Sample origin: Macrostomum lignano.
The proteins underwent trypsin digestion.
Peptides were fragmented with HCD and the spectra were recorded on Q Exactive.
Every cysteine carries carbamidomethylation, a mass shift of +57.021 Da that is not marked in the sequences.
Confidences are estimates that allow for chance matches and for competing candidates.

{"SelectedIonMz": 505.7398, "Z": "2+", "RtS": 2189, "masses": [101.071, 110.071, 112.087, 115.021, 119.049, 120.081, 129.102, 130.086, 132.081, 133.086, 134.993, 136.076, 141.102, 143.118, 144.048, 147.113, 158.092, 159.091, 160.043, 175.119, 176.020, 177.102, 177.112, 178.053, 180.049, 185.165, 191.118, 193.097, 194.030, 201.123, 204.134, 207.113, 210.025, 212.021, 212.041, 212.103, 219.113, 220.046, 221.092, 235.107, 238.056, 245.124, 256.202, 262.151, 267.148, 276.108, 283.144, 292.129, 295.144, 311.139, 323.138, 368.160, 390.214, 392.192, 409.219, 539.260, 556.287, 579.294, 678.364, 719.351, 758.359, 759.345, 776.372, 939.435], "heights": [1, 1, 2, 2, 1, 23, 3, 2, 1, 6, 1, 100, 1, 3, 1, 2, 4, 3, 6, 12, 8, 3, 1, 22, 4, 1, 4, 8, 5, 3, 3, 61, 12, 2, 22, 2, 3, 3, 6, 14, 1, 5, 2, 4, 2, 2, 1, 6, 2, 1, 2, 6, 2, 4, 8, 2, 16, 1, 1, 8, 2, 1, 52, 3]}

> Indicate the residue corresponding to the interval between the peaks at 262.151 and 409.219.
The spacing of 147.068 matches phenylalanine (F), whose residue mass is 147.068.

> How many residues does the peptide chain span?
Residues: 8.

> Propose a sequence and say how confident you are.
AYGYFFSR
ID confidence: confident

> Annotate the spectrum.
imm. R-NH3: 112.087
imm. F: 120.081
imm. Y: 136.076
y1-NH3: 158.092
y1: 175.119
int(YG-CO): 193.097
a2: 207.113
int(YG): 221.092
b2: 235.107
y2-NH3: 245.124
y2: 262.151
int(FF-CO): 267.148
int(YF-CO): 283.144
b3: 292.129
int(FF): 295.144
int(YF): 311.139
int(GYF): 368.160
y3-NH3: 392.192
y3: 409.219
y4-NH3: 539.260
y4: 556.287
y5: 719.351
y6-H2O: 758.359
y6-NH3: 759.345
y6: 776.372
y7: 939.435

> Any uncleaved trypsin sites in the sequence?
No.

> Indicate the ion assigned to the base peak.
Peak m/z 136.076 -> imm. Y: the immonium ion of tyrosine.

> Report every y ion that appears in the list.
y1, y2, y3, y4, y5, y6 and y7.